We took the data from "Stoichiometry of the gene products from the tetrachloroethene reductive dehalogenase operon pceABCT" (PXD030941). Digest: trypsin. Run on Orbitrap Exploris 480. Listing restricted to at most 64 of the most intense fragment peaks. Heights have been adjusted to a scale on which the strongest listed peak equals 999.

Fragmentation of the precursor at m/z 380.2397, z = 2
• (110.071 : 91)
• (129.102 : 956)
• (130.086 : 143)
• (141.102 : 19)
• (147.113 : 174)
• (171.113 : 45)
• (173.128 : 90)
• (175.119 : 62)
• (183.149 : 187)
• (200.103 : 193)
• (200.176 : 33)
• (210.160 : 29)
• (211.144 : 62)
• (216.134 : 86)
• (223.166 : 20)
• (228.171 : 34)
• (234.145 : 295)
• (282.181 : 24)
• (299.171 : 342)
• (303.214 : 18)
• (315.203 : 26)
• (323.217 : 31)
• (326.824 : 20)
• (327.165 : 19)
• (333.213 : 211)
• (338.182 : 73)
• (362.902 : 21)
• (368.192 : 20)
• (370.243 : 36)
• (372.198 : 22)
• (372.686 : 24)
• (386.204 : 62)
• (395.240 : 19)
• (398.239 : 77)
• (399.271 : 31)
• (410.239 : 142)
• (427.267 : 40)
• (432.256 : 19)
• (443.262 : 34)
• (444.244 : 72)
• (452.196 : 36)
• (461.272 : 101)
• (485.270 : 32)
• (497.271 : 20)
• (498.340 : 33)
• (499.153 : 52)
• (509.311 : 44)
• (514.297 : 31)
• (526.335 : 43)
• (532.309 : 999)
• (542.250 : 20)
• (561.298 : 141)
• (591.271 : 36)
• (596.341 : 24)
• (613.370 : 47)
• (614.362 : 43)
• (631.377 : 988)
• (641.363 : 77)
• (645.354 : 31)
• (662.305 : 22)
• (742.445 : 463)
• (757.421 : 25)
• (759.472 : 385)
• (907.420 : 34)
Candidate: KVAQVSK - 99%
Monoisotopic mass: 758.4650 Da | Bond coverage: 6 of 6 | Neutral mass: 758.465 Da | Residues the ladder does not order: none
Fragment matches: y1-H2O 129.102, y1-NH3 130.086, y1 147.113, int. VA 171.113, int. AQ 200.103, a2 200.176, b2-H2O 210.160, b2-NH3 211.144, y2-H2O 216.134, b2 228.171, y2 234.145, b3-NH3 282.181, int. VAQ 299.171, y3-H2O 315.203, y3 333.213, int. AQVS 386.204, int. VAQV 398.239, a4 399.271, b4-NH3 410.239, b4 427.267, y4-H2O 443.262, y4-NH3 444.244, y4 461.272, a5 498.340, b5-NH3 509.311, y5-H2O 514.297, b5 526.335, y5 532.309, b6-NH3 596.341, b6 613.370, y6 631.377, parent 759.472